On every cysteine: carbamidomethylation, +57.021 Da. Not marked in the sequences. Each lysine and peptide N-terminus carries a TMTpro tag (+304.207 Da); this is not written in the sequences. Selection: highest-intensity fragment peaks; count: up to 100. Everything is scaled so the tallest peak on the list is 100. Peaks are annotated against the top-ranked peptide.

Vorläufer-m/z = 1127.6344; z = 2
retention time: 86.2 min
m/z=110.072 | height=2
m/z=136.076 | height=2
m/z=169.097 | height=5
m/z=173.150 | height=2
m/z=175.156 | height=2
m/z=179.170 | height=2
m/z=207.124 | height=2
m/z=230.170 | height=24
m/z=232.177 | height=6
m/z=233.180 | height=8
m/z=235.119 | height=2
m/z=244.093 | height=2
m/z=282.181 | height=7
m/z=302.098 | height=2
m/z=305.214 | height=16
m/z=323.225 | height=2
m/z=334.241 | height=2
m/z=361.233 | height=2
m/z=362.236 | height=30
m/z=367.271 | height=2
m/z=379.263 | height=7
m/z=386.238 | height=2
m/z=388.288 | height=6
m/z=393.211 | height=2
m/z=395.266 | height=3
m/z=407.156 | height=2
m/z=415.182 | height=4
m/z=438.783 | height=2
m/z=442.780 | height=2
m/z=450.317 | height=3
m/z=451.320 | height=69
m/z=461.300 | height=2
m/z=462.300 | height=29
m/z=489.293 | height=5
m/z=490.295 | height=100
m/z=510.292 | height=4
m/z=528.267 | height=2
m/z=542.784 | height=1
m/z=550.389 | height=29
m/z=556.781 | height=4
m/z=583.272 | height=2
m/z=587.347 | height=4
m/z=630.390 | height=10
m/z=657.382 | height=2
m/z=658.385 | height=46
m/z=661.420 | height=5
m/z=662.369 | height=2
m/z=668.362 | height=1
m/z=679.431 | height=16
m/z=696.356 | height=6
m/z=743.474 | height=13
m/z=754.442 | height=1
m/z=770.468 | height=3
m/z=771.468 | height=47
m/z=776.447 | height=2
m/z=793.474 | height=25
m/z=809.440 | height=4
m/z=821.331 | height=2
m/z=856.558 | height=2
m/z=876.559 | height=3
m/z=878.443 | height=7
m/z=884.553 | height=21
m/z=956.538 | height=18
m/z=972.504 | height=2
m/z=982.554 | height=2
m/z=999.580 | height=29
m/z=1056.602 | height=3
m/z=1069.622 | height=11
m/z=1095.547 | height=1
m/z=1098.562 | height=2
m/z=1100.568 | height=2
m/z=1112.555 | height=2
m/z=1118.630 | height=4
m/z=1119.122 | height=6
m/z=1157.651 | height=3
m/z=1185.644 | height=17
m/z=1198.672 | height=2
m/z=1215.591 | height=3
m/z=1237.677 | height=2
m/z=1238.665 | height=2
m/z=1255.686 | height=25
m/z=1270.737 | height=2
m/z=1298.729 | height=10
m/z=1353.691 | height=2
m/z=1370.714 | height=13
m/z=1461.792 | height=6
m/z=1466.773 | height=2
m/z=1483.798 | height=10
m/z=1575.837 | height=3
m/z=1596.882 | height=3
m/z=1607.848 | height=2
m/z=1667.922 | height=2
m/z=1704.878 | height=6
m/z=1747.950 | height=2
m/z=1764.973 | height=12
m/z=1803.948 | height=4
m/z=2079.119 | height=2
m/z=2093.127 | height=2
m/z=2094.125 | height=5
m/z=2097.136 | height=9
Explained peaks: 451.320 [y1+ +K]; 550.389 [y2+ +V]; 679.431 [y3+ +E]; 793.474 [y4+ +N]; 956.538 [y5+ +Y]; 1069.622 [y6+ +L]; 1198.672 [y7+ +E]; 1255.686 [y8+ +G]; 1370.714 [y9+ +D]; 1483.798 [y10+ +I]; 1596.882 [y11+ +I]; 1667.922 [y12+ +A]; 1764.973 [y13+ +P]; 362.236 [b1+ +G]; 490.295 [b2+ +Q]; 587.347 [b3+ +P]; 658.385 [b4+ +A]; 771.468 [b5+ +I]; 884.553 [b6+ +I]; 999.580 [b7+ +D]; 1056.602 [b8+ +G]; 1185.644 [b9+ +E]; 1298.729 [b10+ +L]; 1461.792 [b11+ +Y]; 1575.837 [b12+ +N]; 1704.878 [b13+ +E]; 1803.948 [b14+ +V]; 661.420 [y3-H2O+]; 776.447 [y4-NH3+]; 1237.677 [y8-H2O+]; 1238.665 [y8-NH3+]; 1353.691 [y9-NH3+]; 1466.773 [y10-NH3+]; 1747.950 [y13-NH3+]; 754.442 [b5-NH3+]; 982.554 [b7-NH3+]; 334.241 [a1+]; 462.300 [a2+]; 630.390 [a4+]; 743.474 [a5+]; 856.558 [a6+]; 1157.651 [a9+]; 1270.737 [a10+]; 1118.630 [parent-H2O++]; 1119.122 [parent-NH3++]; 169.097 [internal-PA]; 244.093 [internal-NE]; 282.181 [internal-PAI]; 302.098 [internal-DGE]; 395.266 [internal-PAII]; 407.156 [internal-YNE]; 415.182 [internal-IDGE]; 510.292 [internal-PAIID]; 136.076 [imm. Y]; 305.214 [tag ion]
Matches:
  GQPAIIDGELYNEVK, very strong, 99%
Mods: only the fixed ones
Chemical formula: C89[13C]14H166N20[15N]4O31
Precursor mass error: +1.8 ppm
Intensity explained: 82%
Source protein: Nuclear migration protein nudC (NUDC, Q9Y266)
Taxon: Homo sapiens

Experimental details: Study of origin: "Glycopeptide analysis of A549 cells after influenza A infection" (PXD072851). Sample conditions: organism: Homo sapiens; influenza A virus; strain: A549; material: cells; fraction: F13. The proteins had been digested by trypsin. The fragments were produced by HCD.